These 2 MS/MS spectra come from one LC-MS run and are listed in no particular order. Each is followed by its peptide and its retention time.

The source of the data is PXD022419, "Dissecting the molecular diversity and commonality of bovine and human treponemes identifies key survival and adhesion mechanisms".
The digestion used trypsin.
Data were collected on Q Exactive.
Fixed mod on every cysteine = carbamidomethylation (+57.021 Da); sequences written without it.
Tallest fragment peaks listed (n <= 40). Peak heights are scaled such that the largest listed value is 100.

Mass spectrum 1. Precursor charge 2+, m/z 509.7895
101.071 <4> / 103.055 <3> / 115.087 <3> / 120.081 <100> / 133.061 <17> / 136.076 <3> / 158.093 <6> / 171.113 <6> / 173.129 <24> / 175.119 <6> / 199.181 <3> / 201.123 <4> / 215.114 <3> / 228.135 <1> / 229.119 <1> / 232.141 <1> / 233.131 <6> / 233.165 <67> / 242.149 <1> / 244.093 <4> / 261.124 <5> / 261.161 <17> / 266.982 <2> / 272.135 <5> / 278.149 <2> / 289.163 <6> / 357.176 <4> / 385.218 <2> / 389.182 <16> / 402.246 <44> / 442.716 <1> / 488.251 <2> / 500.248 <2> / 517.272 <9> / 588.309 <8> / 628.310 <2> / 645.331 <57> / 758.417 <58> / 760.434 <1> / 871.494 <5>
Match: FLLGADLGGR
Reliability: 99%
Assigned peaks: 120.081 imm. F, 158.093 y1-NH3, 171.113 internal LG, 175.119 y1, 201.123 internal DL-CO, 215.114 y2-NH3, 228.135 internal LGG, 229.119 internal DL, 232.141 y2, 233.165 a2, 242.149 internal LGA, 244.093 internal GAD, 261.161 b2, 272.135 y3-NH3, 289.163 y3, 357.176 internal LGAD, 385.218 y4-NH3, 402.246 y4, 500.248 y5-NH3, 517.272 y5, 588.309 y6, 628.310 y7-NH3, 645.331 y7, 758.417 y8, 871.494 y9
RT: 55.3 min

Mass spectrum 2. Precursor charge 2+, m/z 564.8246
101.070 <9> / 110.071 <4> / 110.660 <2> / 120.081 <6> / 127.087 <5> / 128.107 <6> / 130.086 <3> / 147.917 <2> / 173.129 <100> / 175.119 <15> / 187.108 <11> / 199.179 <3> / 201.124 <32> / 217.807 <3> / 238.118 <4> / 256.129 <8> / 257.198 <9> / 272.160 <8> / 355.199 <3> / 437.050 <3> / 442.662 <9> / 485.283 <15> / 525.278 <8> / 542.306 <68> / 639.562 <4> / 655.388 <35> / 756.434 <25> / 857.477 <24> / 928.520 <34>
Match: SIATTIGPNVR
Reliability: 99%
Assigned peaks: 173.129 a2, 175.119 y1, 201.124 b2, 272.160 b3, 355.199 b4-H2O, 485.283 y4, 525.278 y5-NH3, 542.306 y5, 655.388 y6, 756.434 y7, 857.477 y8, 928.520 y9
RT: 38.1 min